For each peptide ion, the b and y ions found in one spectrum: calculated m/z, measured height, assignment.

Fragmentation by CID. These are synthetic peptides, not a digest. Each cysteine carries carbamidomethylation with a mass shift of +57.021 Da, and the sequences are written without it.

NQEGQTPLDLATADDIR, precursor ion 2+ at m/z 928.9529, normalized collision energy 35
  mass 288.2030; intensity 8.7; annotation y2
  mass 372.1514; intensity 6.6; annotation b3
  mass 403.2299; intensity 4.6; annotation y3
  mass 429.1729; intensity 2.2; annotation b4
  mass 495.2485; intensity 0.4; annotation y9++
  mass 518.2569; intensity 13.6; annotation y4
  mass 557.2314; intensity 7.8; annotation b5
  mass 589.2940; intensity 17.2; annotation y5
  mass 600.3170; intensity 1.0; annotation y11++
  mass 658.2791; intensity 19.7; annotation b6
  mass 690.3417; intensity 39.1; annotation y6
  mass 714.8701; intensity 0.3; annotation y13++
  mass 743.3808; intensity 1.8; annotation y14++
  mass 755.3318; intensity 0.3; annotation b7
  mass 761.3788; intensity 29.1; annotation y7
  mass 807.9021; intensity 9.4; annotation y15++
  mass 868.4159; intensity 5.7; annotation b8
  mass 871.9314; intensity 2.6; annotation y16++
  mass 874.4629; intensity 18.5; annotation y8
  mass 983.4429; intensity 6.8; annotation b9
  mass 989.4898; intensity 17.8; annotation y9
  mass 1096.5270; intensity 8.7; annotation b10
  mass 1102.5739; intensity 2.0; annotation y10
  mass 1167.5641; intensity 10.7; annotation b11
  mass 1199.6266; intensity 100.0; annotation y11
  mass 1268.6117; intensity 5.4; annotation b12
  mass 1300.6743; intensity 36.0; annotation y12
  mass 1339.6488; intensity 5.7; annotation b13
  mass 1428.7329; intensity 2.7; annotation y13
  mass 1454.6758; intensity 3.7; annotation b14
  mass 1485.7544; intensity 13.8; annotation y14
  mass 1569.7028; intensity 4.8; annotation b15
  mass 1614.7970; intensity 6.8; annotation y15
  mass 1682.7867; intensity 2.4; annotation b16

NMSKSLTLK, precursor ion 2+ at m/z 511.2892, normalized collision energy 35
  mass 147.1128; intensity 1.6; annotation y1
  mass 231.1125; intensity 0.1; annotation b4++
  mass 246.0907; intensity 17.7; annotation b2
  mass 260.1969; intensity 4.4; annotation y2
  mass 281.1840; intensity 0.1; annotation y5++
  mass 333.1227; intensity 4.9; annotation b3
  mass 345.2314; intensity 0.7; annotation y6++
  mass 361.2445; intensity 5.8; annotation y3
  mass 388.7475; intensity 8.2; annotation y7++
  mass 454.2677; intensity 21.3; annotation y8++
  mass 461.2177; intensity 1.2; annotation b4
  mass 474.3286; intensity 5.3; annotation y4
  mass 548.2497; intensity 1.3; annotation b5
  mass 561.3607; intensity 33.6; annotation y5
  mass 661.3338; intensity 2.0; annotation b6
  mass 689.4556; intensity 19.3; annotation y6
  mass 762.3815; intensity 4.6; annotation b7
  mass 776.4876; intensity 100.0; annotation y7
  mass 875.4655; intensity 10.0; annotation b8
  mass 907.5281; intensity 2.0; annotation y8

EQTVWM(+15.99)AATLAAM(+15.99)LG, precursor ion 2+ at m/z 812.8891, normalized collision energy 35
  mass 258.1085; intensity 1.2; annotation b2
  mass 336.1588; intensity 8.1; annotation y3
  mass 359.1561; intensity 1.9; annotation b3
  mass 407.1959; intensity 12.9; annotation y4
  mass 458.2245; intensity 9.5; annotation b4
  mass 478.2330; intensity 20.1; annotation y5
  mass 591.3171; intensity 100.0; annotation y6
  mass 644.3038; intensity 9.5; annotation b5
  mass 692.3647; intensity 65.0; annotation y7
  mass 763.4019; intensity 16.9; annotation y8
  mass 791.3392; intensity 65.7; annotation b6
  mass 834.4390; intensity 5.3; annotation y9
  mass 862.3763; intensity 8.8; annotation b7
  mass 933.4135; intensity 38.1; annotation b8
  mass 981.4744; intensity 13.0; annotation y10
  mass 1034.4612; intensity 17.1; annotation b9
  mass 1147.5452; intensity 59.3; annotation b10
  mass 1167.5537; intensity 15.3; annotation y11
  mass 1218.5823; intensity 30.9; annotation b11
  mass 1266.6221; intensity 1.3; annotation y12
  mass 1289.6195; intensity 8.6; annotation b12
  mass 1367.6698; intensity 1.1; annotation y13
  mass 1436.6549; intensity 12.8; annotation b13

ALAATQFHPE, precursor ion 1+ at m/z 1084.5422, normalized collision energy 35
  mass 327.2027; intensity 0.2; annotation b4
  mass 382.1721; intensity 3.8; annotation y3
  mass 428.2504; intensity 0.5; annotation b5
  mass 529.2405; intensity 2.5; annotation y4
  mass 556.3090; intensity 1.6; annotation b6
  mass 657.2991; intensity 1.8; annotation y5
  mass 703.3774; intensity 7.3; annotation b7
  mass 758.3468; intensity 3.7; annotation y6
  mass 829.3839; intensity 2.6; annotation y7
  mass 840.4363; intensity 100.0; annotation b8
  mass 900.4210; intensity 3.6; annotation y8
  mass 937.4890; intensity 6.1; annotation b9
  mass 1013.5051; intensity 0.5; annotation y9

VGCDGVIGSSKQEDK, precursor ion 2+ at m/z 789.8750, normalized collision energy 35
  mass 262.1397; intensity 5.2; annotation y2
  mass 317.1278; intensity 4.1; annotation b3
  mass 391.1823; intensity 2.7; annotation y3
  mass 411.2036; intensity 0.1; annotation y7++
  mass 432.1548; intensity 23.7; annotation b4
  mass 439.7143; intensity 0.3; annotation y8++
  mass 489.1762; intensity 7.2; annotation b5
  mass 496.2564; intensity 2.6; annotation y9++
  mass 519.2409; intensity 5.1; annotation y4
  mass 545.7906; intensity 0.8; annotation y10++
  mass 574.3013; intensity 15.0; annotation y11++
  mass 588.2446; intensity 15.5; annotation b6
  mass 594.7875; intensity 0.2; annotation b12++
  mass 631.8148; intensity 4.6; annotation y12++
  mass 647.3359; intensity 4.7; annotation y5
  mass 659.3088; intensity 1.3; annotation b13++
  mass 701.3287; intensity 16.8; annotation b7
  mass 711.8301; intensity 21.3; annotation y13++
  mass 716.8223; intensity 9.2; annotation b14++
  mass 734.3679; intensity 12.1; annotation y6
  mass 740.3408; intensity 23.4; annotation y14++
  mass 758.3502; intensity 4.9; annotation b8
  mass 821.4000; intensity 13.9; annotation y7
  mass 845.3822; intensity 6.3; annotation b9
  mass 878.4214; intensity 100.0; annotation y8
  mass 932.4142; intensity 1.4; annotation b10
  mass 991.5055; intensity 78.6; annotation y9
  mass 1060.5092; intensity 5.2; annotation b11
  mass 1090.5739; intensity 6.5; annotation y10
  mass 1147.5953; intensity 46.6; annotation y11
  mass 1188.5677; intensity 4.9; annotation b12
  mass 1262.6223; intensity 8.0; annotation y12
  mass 1317.6104; intensity 17.6; annotation b13
  mass 1422.6530; intensity 0.3; annotation y13
  mass 1432.6373; intensity 12.9; annotation b14
  mass 1479.6744; intensity 0.4; annotation y14

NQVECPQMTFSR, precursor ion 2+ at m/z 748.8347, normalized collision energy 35
  mass 243.1088; intensity 10.7; annotation b2
  mass 262.1510; intensity 7.1; annotation y2
  mass 342.1772; intensity 29.4; annotation b3
  mass 385.1867; intensity 6.9; annotation y6++
  mass 409.2194; intensity 17.3; annotation y3
  mass 471.2198; intensity 25.5; annotation b4
  mass 510.2671; intensity 28.6; annotation y4
  mass 513.7284; intensity 6.8; annotation y8++
  mass 578.2497; intensity 1.9; annotation y9++
  mass 627.7839; intensity 6.7; annotation y10++
  mass 631.2504; intensity 21.9; annotation b5
  mass 641.3076; intensity 15.5; annotation y5
  mass 691.8132; intensity 9.5; annotation y11++
  mass 728.3032; intensity 15.8; annotation b6
  mass 769.3661; intensity 4.1; annotation y6
  mass 856.3618; intensity 8.5; annotation b7
  mass 866.4189; intensity 67.2; annotation y7
  mass 987.4023; intensity 17.6; annotation b8
  mass 1026.4496; intensity 79.1; annotation y8
  mass 1088.4500; intensity 6.7; annotation b9
  mass 1155.4922; intensity 100.0; annotation y9
  mass 1235.5183; intensity 6.5; annotation b10
  mass 1254.5605; intensity 71.2; annotation y10
  mass 1322.5504; intensity 16.9; annotation b11

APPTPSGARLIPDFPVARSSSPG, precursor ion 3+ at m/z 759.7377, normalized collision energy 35
  mass 260.1241; intensity 0.2; annotation y3
  mass 266.1499; intensity 0.1; annotation b3
  mass 331.1668; intensity 0.1; annotation y7++
  mass 347.1561; intensity 0.1; annotation y4
  mass 367.1976; intensity 2.3; annotation b4
  mass 380.7010; intensity 0.1; annotation y8++
  mass 418.2247; intensity 0.1; annotation b9++
  mass 429.2274; intensity 1.5; annotation y9++
  mass 434.1881; intensity 0.3; annotation y5
  mass 464.2504; intensity 0.1; annotation b5
  mass 474.7667; intensity 0.2; annotation b10++
  mass 502.7616; intensity 0.4; annotation y10++
  mass 531.3087; intensity 9.3; annotation b11++
  mass 551.2824; intensity 0.4; annotation b6
  mass 560.2751; intensity 0.2; annotation y11++
  mass 579.8351; intensity 0.7; annotation b12++
  mass 590.2892; intensity 0.4; annotation y6
  mass 608.8015; intensity 4.6; annotation y12++
  mass 637.3486; intensity 4.5; annotation b13++
  mass 661.3264; intensity 0.8; annotation y7
  mass 665.3435; intensity 1.2; annotation y13++
  mass 710.8828; intensity 5.2; annotation b14++
  mass 721.8856; intensity 3.4; annotation y14++
  mass 760.3948; intensity 0.1; annotation y8
  mass 799.9361; intensity 0.2; annotation y15++
  mass 808.9434; intensity 0.4; annotation b16++
  mass 835.4421; intensity 0.4; annotation b9
  mass 835.4547; intensity 0.4; annotation y16++
  mass 844.4620; intensity 0.3; annotation b17++
  mass 857.4476; intensity 4.2; annotation y9
  mass 863.9654; intensity 0.9; annotation y17++
  mass 907.4814; intensity 1.4; annotation y18++
  mass 922.5125; intensity 0.8; annotation b18++
  mass 948.5261; intensity 0.2; annotation b10
  mass 956.0078; intensity 34.8; annotation y19++
  mass 966.0285; intensity 0.3; annotation b19++
  mass 1004.5160; intensity 4.2; annotation y10
  mass 1006.5316; intensity 5.3; annotation y20++
  mass 1009.5446; intensity 1.2; annotation b20++
  mass 1053.0605; intensity 6.3; annotation b21++
  mass 1055.0580; intensity 100.0; annotation y21++
  mass 1061.6102; intensity 3.1; annotation b11
  mass 1101.5869; intensity 0.1; annotation b22++
  mass 1103.5844; intensity 0.5; annotation y22++
  mass 1119.5430; intensity 0.3; annotation y11
  mass 1158.6630; intensity 0.2; annotation b12
  mass 1216.5957; intensity 5.0; annotation y12
  mass 1273.6899; intensity 0.3; annotation b13
  mass 1329.6797; intensity 0.1; annotation y13
  mass 1420.7583; intensity 0.3; annotation b14
  mass 1442.7638; intensity 0.1; annotation y14

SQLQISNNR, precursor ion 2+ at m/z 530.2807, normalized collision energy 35
  mass 175.1190; intensity 3.1; annotation y1
  mass 216.0979; intensity 51.0; annotation b2
  mass 245.6221; intensity 0.2; annotation y4++
  mass 289.1619; intensity 8.7; annotation y2
  mass 302.1641; intensity 1.0; annotation y5++
  mass 329.1819; intensity 28.6; annotation b3
  mass 366.1934; intensity 0.7; annotation y6++
  mass 403.2048; intensity 21.1; annotation y3
  mass 422.7354; intensity 18.0; annotation y7++
  mass 457.2405; intensity 25.0; annotation b4
  mass 486.7647; intensity 3.7; annotation y8++
  mass 490.2368; intensity 100.0; annotation y4
  mass 570.3246; intensity 43.2; annotation b5
  mass 603.3209; intensity 60.7; annotation y5
  mass 657.3566; intensity 9.2; annotation b6
  mass 731.3795; intensity 58.8; annotation y6
  mass 771.3995; intensity 3.4; annotation b7
  mass 844.4636; intensity 74.1; annotation y7
  mass 885.4424; intensity 3.0; annotation b8

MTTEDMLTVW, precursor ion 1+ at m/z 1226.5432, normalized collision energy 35
  mass 405.2133; intensity 0.8; annotation y3
  mass 463.1857; intensity 0.8; annotation b4
  mass 518.2973; intensity 1.0; annotation y4
  mass 578.2126; intensity 3.6; annotation b5
  mass 649.3378; intensity 0.5; annotation y5
  mass 709.2531; intensity 3.4; annotation b6
  mass 764.3647; intensity 0.5; annotation y6
  mass 822.3372; intensity 13.7; annotation b7
  mass 893.4073; intensity 7.5; annotation y7
  mass 923.3849; intensity 15.6; annotation b8
  mass 994.4550; intensity 5.6; annotation y8
  mass 1022.4533; intensity 100.0; annotation b9
  mass 1095.5027; intensity 1.0; annotation y9

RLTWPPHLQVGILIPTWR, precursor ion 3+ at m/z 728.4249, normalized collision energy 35
  mass 270.1924; intensity 4.9; annotation b2
  mass 279.1634; intensity 2.9; annotation b4++
  mass 280.1530; intensity 3.8; annotation y4++
  mass 327.6897; intensity 11.4; annotation b5++
  mass 361.1983; intensity 5.0; annotation y2
  mass 371.2401; intensity 7.9; annotation b3
  mass 376.2161; intensity 4.5; annotation b6++
  mass 393.2371; intensity 2.2; annotation y6++
  mass 444.7456; intensity 50.2; annotation b7++
  mass 462.2459; intensity 5.2; annotation y3
  mass 478.2898; intensity 5.4; annotation y8++
  mass 501.2876; intensity 41.9; annotation b8++
  mass 557.3195; intensity 49.8; annotation b4
  mass 559.2987; intensity 72.3; annotation y4
  mass 565.3169; intensity 79.2; annotation b9++
  mass 614.8511; intensity 73.2; annotation b10++
  mass 643.3618; intensity 100.0; annotation b11++
  mass 648.3953; intensity 26.0; annotation y11++
  mass 654.3722; intensity 39.3; annotation b5
  mass 672.3828; intensity 67.5; annotation y5
  mass 699.9039; intensity 53.1; annotation b12++
  mass 716.9248; intensity 36.0; annotation y12++
  mass 751.4250; intensity 7.0; annotation b6
  mass 756.4459; intensity 70.8; annotation b13++
  mass 765.4512; intensity 8.0; annotation y13++
  mass 785.4669; intensity 59.0; annotation y6
  mass 812.9879; intensity 49.2; annotation b14++
  mass 813.9775; intensity 56.6; annotation y14++
  mass 861.5143; intensity 12.3; annotation b15++
  mass 888.4839; intensity 46.8; annotation b7
  mass 898.5509; intensity 33.5; annotation y7
  mass 907.0172; intensity 6.0; annotation y15++
  mass 955.5724; intensity 97.5; annotation y8
  mass 957.5411; intensity 17.7; annotation y16++
  mass 1001.5679; intensity 19.4; annotation b8
  mass 1005.0778; intensity 10.3; annotation b17++
  mass 1014.0831; intensity 11.5; annotation y17++
  mass 1054.6407; intensity 44.1; annotation y9
  mass 1129.6265; intensity 3.4; annotation b9
  mass 1182.6993; intensity 27.0; annotation y10
  mass 1228.6949; intensity 4.7; annotation b10
  mass 1285.7164; intensity 3.9; annotation b11
  mass 1295.7834; intensity 8.8; annotation y11
  mass 1432.8423; intensity 1.0; annotation y12
  mass 1511.8845; intensity 1.2; annotation b13
  mass 1529.8951; intensity 0.8; annotation y13
  mass 1624.9686; intensity 0.1; annotation b14
  mass 1626.9479; intensity 0.6; annotation y14

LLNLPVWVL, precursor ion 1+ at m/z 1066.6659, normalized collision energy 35
  mass 341.2183; intensity 1.1; annotation b3
  mass 417.2496; intensity 2.2; annotation y3
  mass 454.3024; intensity 3.5; annotation b4
  mass 516.3181; intensity 0.2; annotation y4
  mass 551.3552; intensity 3.9; annotation b5
  mass 613.3708; intensity 34.0; annotation y5
  mass 650.4236; intensity 7.8; annotation b6
  mass 726.4549; intensity 8.0; annotation y6
  mass 836.5029; intensity 34.3; annotation b7
  mass 840.4978; intensity 6.0; annotation y7
  mass 935.5713; intensity 100.0; annotation b8
  mass 953.5818; intensity 9.1; annotation y8

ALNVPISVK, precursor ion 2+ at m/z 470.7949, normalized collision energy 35
  mass 147.1128; intensity 1.7; annotation y1
  mass 185.1284; intensity 25.9; annotation b2
  mass 223.6523; intensity 0.1; annotation y4++
  mass 246.1812; intensity 0.9; annotation y2
  mass 299.1714; intensity 18.7; annotation b3
  mass 321.7129; intensity 0.3; annotation y6++
  mass 333.2133; intensity 5.3; annotation y3
  mass 378.7343; intensity 9.0; annotation y7++
  mass 398.2398; intensity 42.5; annotation b4
  mass 435.2764; intensity 5.7; annotation y8++
  mass 446.2973; intensity 0.9; annotation y4
  mass 495.2926; intensity 0.7; annotation b5
  mass 543.3501; intensity 81.6; annotation y5
  mass 608.3766; intensity 3.9; annotation b6
  mass 642.4185; intensity 24.0; annotation y6
  mass 695.4086; intensity 0.9; annotation b7
  mass 756.4614; intensity 100.0; annotation y7
  mass 794.4771; intensity 3.7; annotation b8
  mass 869.5455; intensity 0.3; annotation y8

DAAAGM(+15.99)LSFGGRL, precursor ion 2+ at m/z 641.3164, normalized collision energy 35
  mass 187.0713; intensity 2.9; annotation b2
  mass 258.1085; intensity 15.1; annotation b3
  mass 288.2030; intensity 5.0; annotation y2
  mass 329.1456; intensity 11.0; annotation b4
  mass 345.2245; intensity 8.3; annotation y3
  mass 375.2189; intensity 0.5; annotation y7++
  mass 386.1670; intensity 3.8; annotation b5
  mass 402.2459; intensity 31.4; annotation y4
  mass 448.7366; intensity 0.9; annotation y8++
  mass 477.2473; intensity 2.9; annotation y9++
  mass 512.7659; intensity 17.9; annotation y10++
  mass 533.2025; intensity 9.5; annotation b6
  mass 548.2844; intensity 35.4; annotation y11++
  mass 549.3143; intensity 46.3; annotation y5
  mass 575.7691; intensity 100.0; annotation b12++
  mass 583.8030; intensity 6.0; annotation y12++
  mass 636.3464; intensity 14.9; annotation y6
  mass 646.2865; intensity 3.6; annotation b7
  mass 733.3185; intensity 20.1; annotation b8
  mass 749.4304; intensity 27.0; annotation y7
  mass 880.3869; intensity 13.0; annotation b9
  mass 896.4658; intensity 11.9; annotation y8
  mass 937.4084; intensity 5.7; annotation b10
  mass 953.4873; intensity 49.1; annotation y9
  mass 994.4299; intensity 4.4; annotation b11
  mass 1024.5244; intensity 21.3; annotation y10
  mass 1095.5615; intensity 2.3; annotation y11
  mass 1150.5310; intensity 0.8; annotation b12
  mass 1166.5986; intensity 0.1; annotation y12

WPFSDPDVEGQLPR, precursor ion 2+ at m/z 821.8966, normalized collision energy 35
  mass 272.1717; intensity 4.2; annotation y2
  mass 284.1393; intensity 2.2; annotation b2
  mass 385.2558; intensity 4.0; annotation y3
  mass 431.2078; intensity 9.2; annotation b3
  mass 457.2405; intensity 0.3; annotation y8++
  mass 505.7669; intensity 3.6; annotation y9++
  mass 513.3143; intensity 1.4; annotation y4
  mass 518.2398; intensity 1.9; annotation b4
  mass 563.2804; intensity 0.9; annotation y10++
  mass 570.3358; intensity 19.3; annotation y5
  mass 633.2667; intensity 32.8; annotation b5
  mass 680.3306; intensity 3.5; annotation y12++
  mass 699.3784; intensity 13.8; annotation y6
  mass 728.8570; intensity 26.0; annotation y13++
  mass 730.3195; intensity 1.3; annotation b6
  mass 798.4468; intensity 16.3; annotation y7
  mass 845.3464; intensity 6.7; annotation b7
  mass 913.4738; intensity 3.3; annotation y8
  mass 944.4149; intensity 2.6; annotation b8
  mass 1010.5266; intensity 100.0; annotation y9
  mass 1073.4574; intensity 4.3; annotation b9
  mass 1125.5535; intensity 12.8; annotation y10
  mass 1130.4789; intensity 0.4; annotation b10
  mass 1212.5854; intensity 20.9; annotation y11
  mass 1258.5375; intensity 1.9; annotation b11
  mass 1359.6539; intensity 11.5; annotation y12
  mass 1371.6216; intensity 3.2; annotation b12
  mass 1456.7067; intensity 4.9; annotation y13
  mass 1468.6743; intensity 1.1; annotation b13